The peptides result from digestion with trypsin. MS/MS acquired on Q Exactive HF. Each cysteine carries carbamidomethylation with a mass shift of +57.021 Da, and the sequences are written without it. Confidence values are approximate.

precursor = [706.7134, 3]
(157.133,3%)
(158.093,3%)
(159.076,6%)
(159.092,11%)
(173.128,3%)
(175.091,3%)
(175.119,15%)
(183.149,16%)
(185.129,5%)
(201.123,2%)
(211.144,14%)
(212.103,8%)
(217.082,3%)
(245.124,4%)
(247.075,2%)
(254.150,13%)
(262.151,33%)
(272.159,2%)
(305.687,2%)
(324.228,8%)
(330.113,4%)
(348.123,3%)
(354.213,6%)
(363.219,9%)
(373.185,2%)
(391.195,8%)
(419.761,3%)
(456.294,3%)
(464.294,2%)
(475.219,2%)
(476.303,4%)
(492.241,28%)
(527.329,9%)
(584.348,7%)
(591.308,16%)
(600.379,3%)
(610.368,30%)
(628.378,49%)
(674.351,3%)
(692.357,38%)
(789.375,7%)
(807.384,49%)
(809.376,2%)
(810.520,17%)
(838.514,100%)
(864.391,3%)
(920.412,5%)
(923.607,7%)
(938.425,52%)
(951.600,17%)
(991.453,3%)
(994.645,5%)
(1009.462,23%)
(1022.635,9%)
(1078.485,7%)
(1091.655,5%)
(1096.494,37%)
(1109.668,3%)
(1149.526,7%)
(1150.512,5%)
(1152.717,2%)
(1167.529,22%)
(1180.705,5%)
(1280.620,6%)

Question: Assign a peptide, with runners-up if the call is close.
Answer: RISVATPLLASAMDTVTESR - 0.99

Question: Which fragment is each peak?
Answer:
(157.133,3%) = internal LA-CO
(158.093,3%) = y1-NH3
(159.076,6%) = internal AS
(159.092,11%) = ?
(173.128,3%) = internal IS-CO
(175.091,3%) = ?
(175.119,15%) = y1
(183.149,16%) = internal PL-CO
(185.129,5%) = internal LA
(201.123,2%) = internal IS
(211.144,14%) = internal PL
(212.103,8%) = ?
(217.082,3%) = internal DT
(245.124,4%) = y2-NH3
(247.075,2%) = internal MD
(254.150,13%) = internal VAT-H2O
(262.151,33%) = y2
(272.159,2%) = internal VAT
(305.687,2%) = b6-H2O²⁺
(324.228,8%) = internal PLL
(330.113,4%) = internal MDT-H2O
(348.123,3%) = internal MDT
(354.213,6%) = b7-H2O²⁺
(363.219,9%) = b7²⁺
(373.185,2%) = y3-H2O
(391.195,8%) = y3
(419.761,3%) = b8²⁺
(456.294,3%) = b4
(464.294,2%) = ?
(475.219,2%) = y4-NH3
(476.303,4%) = b9²⁺
(492.241,28%) = y4
(527.329,9%) = b5
(584.348,7%) = ?
(591.308,16%) = y5
(600.379,3%) = a6
(610.368,30%) = b6-H2O
(628.378,49%) = b6
(674.351,3%) = y6-H2O
(692.357,38%) = y6
(789.375,7%) = y7-H2O
(807.384,49%) = y7
(809.376,2%) = ?
(810.520,17%) = a8
(838.514,100%) = b8
(864.391,3%) = ?
(920.412,5%) = y8-H2O
(923.607,7%) = a9
(938.425,52%) = y8
(951.600,17%) = b9
(991.453,3%) = y9-H2O
(994.645,5%) = a10
(1009.462,23%) = y9
(1022.635,9%) = b10
(1078.485,7%) = y10-H2O
(1091.655,5%) = b11-H2O
(1096.494,37%) = y10
(1109.668,3%) = b11
(1149.526,7%) = y11-H2O
(1150.512,5%) = y11-NH3
(1152.717,2%) = a12
(1167.529,22%) = y11
(1180.705,5%) = b12
(1280.620,6%) = y12

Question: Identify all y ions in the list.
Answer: y1, y2, y3, y4, y5, y6, y7, y8, y9, y10, y11 and y12.